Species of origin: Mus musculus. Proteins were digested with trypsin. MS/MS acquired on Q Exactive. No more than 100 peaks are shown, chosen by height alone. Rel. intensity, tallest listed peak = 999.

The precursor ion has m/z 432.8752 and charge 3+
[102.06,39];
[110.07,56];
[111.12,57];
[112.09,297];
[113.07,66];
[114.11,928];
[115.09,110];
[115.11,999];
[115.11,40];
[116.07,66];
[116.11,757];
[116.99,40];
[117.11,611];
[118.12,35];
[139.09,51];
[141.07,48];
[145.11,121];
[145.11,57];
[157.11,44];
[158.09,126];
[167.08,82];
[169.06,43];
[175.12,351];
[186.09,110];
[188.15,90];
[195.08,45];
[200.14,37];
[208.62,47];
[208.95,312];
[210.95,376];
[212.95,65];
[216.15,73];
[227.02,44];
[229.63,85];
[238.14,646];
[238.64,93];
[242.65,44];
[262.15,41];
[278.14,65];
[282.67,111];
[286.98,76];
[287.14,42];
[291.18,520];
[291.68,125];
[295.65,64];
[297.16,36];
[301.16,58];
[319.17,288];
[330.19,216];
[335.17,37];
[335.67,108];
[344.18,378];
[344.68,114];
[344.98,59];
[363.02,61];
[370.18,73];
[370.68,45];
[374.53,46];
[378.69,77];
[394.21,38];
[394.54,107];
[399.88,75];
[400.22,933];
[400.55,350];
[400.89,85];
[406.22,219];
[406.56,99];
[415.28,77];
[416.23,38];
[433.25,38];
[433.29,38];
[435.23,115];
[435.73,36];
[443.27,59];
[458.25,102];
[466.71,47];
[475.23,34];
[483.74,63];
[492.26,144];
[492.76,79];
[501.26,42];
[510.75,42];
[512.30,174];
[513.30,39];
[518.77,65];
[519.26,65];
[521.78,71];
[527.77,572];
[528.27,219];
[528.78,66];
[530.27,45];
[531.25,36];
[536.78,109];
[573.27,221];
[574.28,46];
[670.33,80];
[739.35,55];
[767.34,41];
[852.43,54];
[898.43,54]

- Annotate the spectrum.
  175.12 -> y1 +R, 262.15 -> y2 +S, 319.17 -> y3 +G, 238.14 -> y4++ +R, 295.65 -> y5++ +D, 344.18 -> y6++ +P, 216.15 -> b1 +[iTRAQ4plex]-A, 330.19 -> b2 +N, 443.27 -> b3 +L, 157.11 -> y1-H2O, 158.09 -> y1-NH3, 301.16 -> y3-H2O, 458.25 -> y4-NH3, 229.63 -> y4-NH3++, 573.27 -> y5-NH3, 287.14 -> y5-NH3++, 670.33 -> y6-NH3, 335.17 -> y6-H2O++, 335.67 -> y6-NH3++, 378.69 -> y7-H3PO4++, 435.23 -> y8-H3PO4++, 492.26 -> y9-H3PO4++, 512.30 -> b4-H3PO4, 188.15 -> a1, 415.28 -> a3, 400.22 -> precursor-H3PO4+++, 112.09 -> immonium R-NH3, 145.11 -> whole tag, 114.11 -> reporter, 115.11 -> reporter, 115.11 -> reporter, 116.11 -> reporter, 117.11 -> reporter, 118.12 -> reporter isotope, 238.64 -> y4++ isotope, 344.68 -> y6++ isotope, 400.55 -> precursor-H3PO4+++ isotope, 400.89 -> precursor-H3PO4+++ 2nd isotope, 435.73 -> y8-H3PO4++ isotope, 492.76 -> y9-H3PO4++ isotope, 513.30 -> b4-H3PO4 isotope, 574.28 -> y5-NH3 isotope

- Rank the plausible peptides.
  * [iTRAQ4plex]-ANLS[Phospho]PDRGSR	very likely, 90%